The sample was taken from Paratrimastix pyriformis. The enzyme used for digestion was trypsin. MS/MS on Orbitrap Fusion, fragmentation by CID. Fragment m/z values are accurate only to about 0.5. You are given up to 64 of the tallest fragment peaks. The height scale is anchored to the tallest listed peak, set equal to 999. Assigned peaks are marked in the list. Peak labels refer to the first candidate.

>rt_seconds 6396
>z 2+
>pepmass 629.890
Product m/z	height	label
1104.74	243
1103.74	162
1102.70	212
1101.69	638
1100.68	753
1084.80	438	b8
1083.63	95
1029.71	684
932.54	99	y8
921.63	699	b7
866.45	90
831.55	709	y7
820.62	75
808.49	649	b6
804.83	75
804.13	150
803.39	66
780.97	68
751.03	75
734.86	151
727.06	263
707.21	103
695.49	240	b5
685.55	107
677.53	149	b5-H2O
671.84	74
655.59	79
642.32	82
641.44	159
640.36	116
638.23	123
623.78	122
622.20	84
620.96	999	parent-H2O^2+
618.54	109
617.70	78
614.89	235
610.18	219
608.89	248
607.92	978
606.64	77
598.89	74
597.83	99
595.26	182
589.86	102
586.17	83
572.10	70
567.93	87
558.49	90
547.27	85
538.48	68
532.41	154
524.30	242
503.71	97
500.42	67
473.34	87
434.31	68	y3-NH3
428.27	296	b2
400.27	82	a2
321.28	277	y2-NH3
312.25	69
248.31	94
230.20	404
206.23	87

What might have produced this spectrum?
(+229.16)-PTPIGLIYR [high]

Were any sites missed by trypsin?
Zero.

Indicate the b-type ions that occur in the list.
b2, b5, b6, b7 and b8.